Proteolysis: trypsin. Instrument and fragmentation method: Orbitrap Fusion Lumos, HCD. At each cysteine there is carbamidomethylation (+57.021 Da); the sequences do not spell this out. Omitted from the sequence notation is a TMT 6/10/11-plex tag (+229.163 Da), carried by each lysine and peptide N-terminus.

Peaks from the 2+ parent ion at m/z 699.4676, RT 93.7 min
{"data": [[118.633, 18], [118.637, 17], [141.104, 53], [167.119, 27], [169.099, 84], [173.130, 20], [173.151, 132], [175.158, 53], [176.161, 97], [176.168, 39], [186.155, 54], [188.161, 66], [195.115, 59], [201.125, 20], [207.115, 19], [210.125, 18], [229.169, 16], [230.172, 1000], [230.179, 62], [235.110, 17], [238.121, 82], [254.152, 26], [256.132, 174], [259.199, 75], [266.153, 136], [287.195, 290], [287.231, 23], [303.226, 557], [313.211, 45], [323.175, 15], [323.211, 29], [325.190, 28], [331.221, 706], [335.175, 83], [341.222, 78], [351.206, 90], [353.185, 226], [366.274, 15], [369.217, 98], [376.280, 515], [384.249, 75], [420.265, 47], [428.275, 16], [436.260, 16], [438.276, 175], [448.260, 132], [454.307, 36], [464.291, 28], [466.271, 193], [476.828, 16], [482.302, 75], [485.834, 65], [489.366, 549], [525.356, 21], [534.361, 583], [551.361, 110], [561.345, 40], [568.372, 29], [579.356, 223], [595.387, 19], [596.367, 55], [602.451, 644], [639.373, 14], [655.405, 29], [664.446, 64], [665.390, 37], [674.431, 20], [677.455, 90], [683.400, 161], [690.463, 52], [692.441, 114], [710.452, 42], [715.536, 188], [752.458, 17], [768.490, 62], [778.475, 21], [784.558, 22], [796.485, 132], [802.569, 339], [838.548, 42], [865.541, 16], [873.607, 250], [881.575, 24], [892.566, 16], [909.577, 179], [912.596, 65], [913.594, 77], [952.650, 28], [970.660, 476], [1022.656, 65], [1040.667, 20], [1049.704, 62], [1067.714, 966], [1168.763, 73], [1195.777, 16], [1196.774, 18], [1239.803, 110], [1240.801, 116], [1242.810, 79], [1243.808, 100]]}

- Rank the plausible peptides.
  TPPASILLK
Confidence in the match: 0.99

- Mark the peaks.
  internal-PA-CO (141.104), internal-PP-CO (167.119), internal-PA (169.099), internal-SI-CO (173.130), internal-PP (195.115), internal-SI (201.125), tag ion (230.172), internal-PAS-H2O (238.121), internal-PAS (256.132), internal-PPA (266.153), a1 (303.226), b1 (331.221), internal-PPAS (353.185), internal-PASI (369.217), y1 (376.280), b2 (428.275), internal-PPASI (466.271), y7-H2O²⁺ (476.828), internal-PASIL (482.302), y7²⁺ (485.834), y2 (489.366), y8-H2O²⁺ (525.356), y8²⁺ (534.361), a4 (568.372), internal-PPASIL (579.356), internal-PASILL (595.387), b4 (596.367), y3 (602.451), a5 (655.405), b5-H2O (665.390), b5 (683.400), prec-H2O²⁺ (690.463), y4 (715.536), a6 (768.490), b6-H2O (778.475), y5-H2O (784.558), b6 (796.485), y5 (802.569), y6 (873.607), a7 (881.575), b7 (909.577), y7-H2O (952.650), y7 (970.660), b8 (1022.656), y8-H2O (1049.704), y8 (1067.714)

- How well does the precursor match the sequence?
  The calculated value is m/z 699.4602, and the resulting error is +10.5 ppm.

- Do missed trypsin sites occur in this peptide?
  None were missed.

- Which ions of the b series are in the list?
  b1, b2, b4, b5, b6, b7 and b8.

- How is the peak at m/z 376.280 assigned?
  The signal at m/z 376.280 corresponds to y1, namely the last residue (K), charge 1+.